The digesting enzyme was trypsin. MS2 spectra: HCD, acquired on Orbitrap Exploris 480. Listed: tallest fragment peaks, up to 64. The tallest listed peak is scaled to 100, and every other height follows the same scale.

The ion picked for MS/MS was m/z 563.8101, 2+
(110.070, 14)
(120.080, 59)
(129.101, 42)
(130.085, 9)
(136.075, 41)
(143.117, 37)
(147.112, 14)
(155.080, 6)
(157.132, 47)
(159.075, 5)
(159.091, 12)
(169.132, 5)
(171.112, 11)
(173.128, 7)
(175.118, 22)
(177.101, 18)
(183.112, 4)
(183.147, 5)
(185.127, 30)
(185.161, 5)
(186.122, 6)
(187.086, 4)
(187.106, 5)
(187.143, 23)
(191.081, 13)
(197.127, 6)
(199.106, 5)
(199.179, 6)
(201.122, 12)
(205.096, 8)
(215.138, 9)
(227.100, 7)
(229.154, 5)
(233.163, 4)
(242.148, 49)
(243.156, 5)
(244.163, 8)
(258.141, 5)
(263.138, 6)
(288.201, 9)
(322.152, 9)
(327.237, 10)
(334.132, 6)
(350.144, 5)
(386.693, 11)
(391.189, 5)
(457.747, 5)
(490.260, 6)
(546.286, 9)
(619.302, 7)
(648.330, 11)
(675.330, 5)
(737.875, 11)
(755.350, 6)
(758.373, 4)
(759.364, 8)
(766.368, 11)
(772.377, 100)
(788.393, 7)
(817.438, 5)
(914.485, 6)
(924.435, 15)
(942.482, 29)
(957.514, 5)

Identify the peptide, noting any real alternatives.
AIGIPEEELR
Estimated probability: 0.99

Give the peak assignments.
175.118 y1; 288.201 y2; 546.286 y4; 675.330 y5; 772.377 y6; 386.693 y6++; 942.482 y8; 185.127 b2; 242.148 b3; 755.350 y6-NH3; 157.132 a2

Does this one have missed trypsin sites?
No missed sites.

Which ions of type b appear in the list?
b2 and b3.

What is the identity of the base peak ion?
The ion at m/z 772.377 is y6, corresponding to the last 6 residues (PEEELR), charge 1+.